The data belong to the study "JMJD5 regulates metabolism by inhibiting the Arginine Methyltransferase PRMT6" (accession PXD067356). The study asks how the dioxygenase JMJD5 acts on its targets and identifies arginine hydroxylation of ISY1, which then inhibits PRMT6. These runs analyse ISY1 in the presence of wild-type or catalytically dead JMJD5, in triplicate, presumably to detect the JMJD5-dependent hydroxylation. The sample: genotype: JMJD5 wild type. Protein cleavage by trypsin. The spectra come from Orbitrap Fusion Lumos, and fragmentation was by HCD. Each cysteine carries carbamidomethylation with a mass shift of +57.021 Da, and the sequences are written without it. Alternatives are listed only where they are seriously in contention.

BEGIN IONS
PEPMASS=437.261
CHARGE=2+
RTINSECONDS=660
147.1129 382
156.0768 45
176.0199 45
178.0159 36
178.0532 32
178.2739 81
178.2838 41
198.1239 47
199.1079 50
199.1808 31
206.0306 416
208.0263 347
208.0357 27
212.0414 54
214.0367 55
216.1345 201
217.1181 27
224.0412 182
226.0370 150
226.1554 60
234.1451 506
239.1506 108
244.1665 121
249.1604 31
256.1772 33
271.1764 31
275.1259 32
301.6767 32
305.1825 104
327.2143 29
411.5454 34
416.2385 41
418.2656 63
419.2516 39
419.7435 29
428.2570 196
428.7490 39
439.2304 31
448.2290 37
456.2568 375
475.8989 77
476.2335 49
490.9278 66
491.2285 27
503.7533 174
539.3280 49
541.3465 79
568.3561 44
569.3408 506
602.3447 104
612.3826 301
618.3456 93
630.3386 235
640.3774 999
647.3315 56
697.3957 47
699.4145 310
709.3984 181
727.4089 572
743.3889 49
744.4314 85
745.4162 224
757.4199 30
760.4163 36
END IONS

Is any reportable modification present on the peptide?
No, there is none to report.

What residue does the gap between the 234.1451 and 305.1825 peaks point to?
Gap: 71.0374 | Match: alanine (A) | Residue mass: 71.0371

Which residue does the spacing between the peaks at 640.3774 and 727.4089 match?
The observed gap, 87.0315, agrees with the residue mass of serine (S), 87.0320.

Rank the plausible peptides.
VRAEIASK
Match probability: 0.99
Also possible: none in contention

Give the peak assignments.
640.3774 is b6, 727.4089 is b7, 234.1451 is y2, 569.3408 is b5, 147.1129 is y1, 456.2568 is b4, 699.4145 is a7, 612.3826 is a6, 216.1345 is y2-H2O, 428.2570 is p-H2O++, 709.3984 is b7-H2O, 239.1506 is b2-NH3, 305.1825 is y3, 618.3456 is y6, 541.3465 is a5, 418.2656 is y4, 428.7490 is p-NH3++, 256.1772 is b2, 439.2304 is b4-NH3, 757.4199 is y7-NH3, 327.2143 is b3, 217.1181 is y2-NH3

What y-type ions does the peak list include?
y1, y2, y3, y4 and y6.

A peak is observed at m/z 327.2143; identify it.
The ion b3 accounts for m/z 327.2143: the first 3 residues (VRA), charge 1+.

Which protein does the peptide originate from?
Protein Red (IK, Q13123, Homo sapiens), residues 174 to 181 (shared; other genes: 1).

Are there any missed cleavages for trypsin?
1, C-terminal to R2.